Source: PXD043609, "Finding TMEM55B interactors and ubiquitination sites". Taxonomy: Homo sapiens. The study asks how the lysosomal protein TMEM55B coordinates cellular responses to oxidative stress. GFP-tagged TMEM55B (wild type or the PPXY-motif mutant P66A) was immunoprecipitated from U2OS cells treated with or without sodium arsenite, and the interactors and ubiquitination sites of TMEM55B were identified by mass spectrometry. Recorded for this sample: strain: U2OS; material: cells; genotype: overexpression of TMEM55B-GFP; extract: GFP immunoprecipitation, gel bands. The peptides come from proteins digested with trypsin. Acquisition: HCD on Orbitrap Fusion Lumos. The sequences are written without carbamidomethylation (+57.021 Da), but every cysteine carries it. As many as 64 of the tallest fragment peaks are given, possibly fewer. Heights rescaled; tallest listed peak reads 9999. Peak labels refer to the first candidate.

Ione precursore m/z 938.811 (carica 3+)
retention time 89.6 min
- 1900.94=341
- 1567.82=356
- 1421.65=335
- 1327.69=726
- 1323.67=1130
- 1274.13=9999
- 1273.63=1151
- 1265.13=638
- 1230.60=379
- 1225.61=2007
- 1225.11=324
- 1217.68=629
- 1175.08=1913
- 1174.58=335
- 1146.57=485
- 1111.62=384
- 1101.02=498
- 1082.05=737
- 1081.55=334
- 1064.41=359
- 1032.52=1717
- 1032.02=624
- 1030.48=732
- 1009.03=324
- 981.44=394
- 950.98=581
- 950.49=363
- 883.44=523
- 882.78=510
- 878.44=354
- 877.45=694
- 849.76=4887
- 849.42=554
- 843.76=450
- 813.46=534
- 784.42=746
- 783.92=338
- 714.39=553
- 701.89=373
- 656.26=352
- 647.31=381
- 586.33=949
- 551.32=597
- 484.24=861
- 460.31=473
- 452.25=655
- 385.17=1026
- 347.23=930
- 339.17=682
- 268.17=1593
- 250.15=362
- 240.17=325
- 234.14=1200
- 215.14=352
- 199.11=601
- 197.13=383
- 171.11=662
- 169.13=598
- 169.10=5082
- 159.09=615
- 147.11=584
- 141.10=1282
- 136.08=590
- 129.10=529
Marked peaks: -
Call: unassigned